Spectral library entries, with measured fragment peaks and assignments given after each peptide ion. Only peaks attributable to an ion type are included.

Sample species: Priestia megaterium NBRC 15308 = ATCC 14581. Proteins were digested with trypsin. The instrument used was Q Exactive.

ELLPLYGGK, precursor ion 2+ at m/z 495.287
    70.066 <28> imm. P
    84.045 <9> imm. E-H2O
    84.081 <9> imm. K-NH3
    86.097 <100> imm. L/I
    102.055 <2> a_1
    129.102 <13> y_1-H2O
    130.086 <5> y_1-NH3
    136.076 <6> imm. Y
    147.112 <6> y_1
    183.149 <16> int. LP-CO
    186.124 <2> y_2-H2O
    204.134 <4> y_2
    211.144 <9> int. LP
    215.139 <47> a_2
    225.123 <11> b_2-H2O
    243.134 <14> b_2
    261.155 <14> y_3
    424.219 <20> y_4
    537.302 <9> y_5
    634.355 <24> y_6
Conf.: near certain, 99%

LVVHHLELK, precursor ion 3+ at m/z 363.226
    84.045 <3> imm. E-H2O
    84.081 <38> imm. K-NH3
    86.097 <100> imm. L/I
    101.108 <1> imm. K
    102.055 <3> imm. E
    110.071 <38> imm. H
    129.102 <30> y_1-H2O
    130.086 <19> y_1-NH3
    147.113 <22> y_1
    185.165 <36> a_2
    209.139 <4> int. VH-CO
    213.159 <4> b_2
    215.139 <2> int. LE-CO
    223.155 <3> int. HL-CO
    237.134 <16> int. VH
    242.186 <4> y_2-H2O
    243.133 <4> int. LE
    251.150 <12> int. HL
    260.197 <15> y_2
    275.125 <8> int. HH
    336.202 <2> int. VVH
    371.230 <7> y_3-H2O
    374.193 <3> int. VHH
    380.192 <8> int. HLE
    388.208 <1> int. HHL
    388.723 <7> y_6++
    493.277 <4> int. HLEL
    502.323 <5> y_4
    517.251 <4> int. HHLE
    639.381 <13> y_5
Conf.: near certain, 99%

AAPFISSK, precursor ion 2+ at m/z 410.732
    60.045 <2> imm. S
    70.066 <65> imm. P
    84.081 <24> imm. K-NH3
    86.097 <100> imm. L/I
    115.087 <49> a_2
    120.081 <37> imm. F
    129.102 <29> y_1-H2O
    130.086 <15> y_1-NH3
    143.081 <21> b_2
    147.113 <17> y_1
    216.135 <2> y_2-H2O
    217.134 <19> int. PF-CO
    234.145 <4> y_2
    245.128 <9> int. PF
    321.177 <7> y_3
    416.249 <1> y_4-H2O
    434.261 <10> y_4
    581.328 <9> y_5
    678.382 <10> y_6
Conf.: near certain, 99%